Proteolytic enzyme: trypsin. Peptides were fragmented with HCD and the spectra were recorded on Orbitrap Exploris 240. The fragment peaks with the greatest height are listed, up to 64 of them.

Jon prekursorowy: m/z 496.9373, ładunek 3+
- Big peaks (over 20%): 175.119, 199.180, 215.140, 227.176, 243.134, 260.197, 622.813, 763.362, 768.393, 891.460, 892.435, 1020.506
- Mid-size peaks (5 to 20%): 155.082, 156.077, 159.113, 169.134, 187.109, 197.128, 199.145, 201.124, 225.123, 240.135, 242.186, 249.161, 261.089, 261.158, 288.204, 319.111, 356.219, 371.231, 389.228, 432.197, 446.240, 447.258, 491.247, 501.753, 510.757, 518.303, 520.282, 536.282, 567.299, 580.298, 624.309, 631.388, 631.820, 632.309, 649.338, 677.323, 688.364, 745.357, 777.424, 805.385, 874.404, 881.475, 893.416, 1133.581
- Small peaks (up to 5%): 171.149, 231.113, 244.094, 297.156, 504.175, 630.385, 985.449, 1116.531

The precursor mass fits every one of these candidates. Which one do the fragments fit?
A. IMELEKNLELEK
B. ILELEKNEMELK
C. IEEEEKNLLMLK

B = ILELEKNEMELK.

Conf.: very high
Fragment annotation:
- 199.180: a2
- 215.140: int(LE-CO)
- 225.123: int(LE-H2O)
- 227.176: b2
- 242.186: y2-H2O
- 243.134: int(LE)
- 244.094: int(NE)
- 260.197: y2
- 261.089: int(EM)
- 356.219: b3
- 371.231: y3-H2O
- 446.240: y7++
- 501.753: y8-H2O++
- 504.175: int(NEME)
- 510.757: y8++
- 520.282: y4
- 567.299: y9++
- 622.813: y10-H2O++
- 631.820: y10++
- 688.364: y11++
- 745.357: y6-H2O
- 763.362: y6
- 891.460: y7
- 1020.506: y8
- 1133.581: y9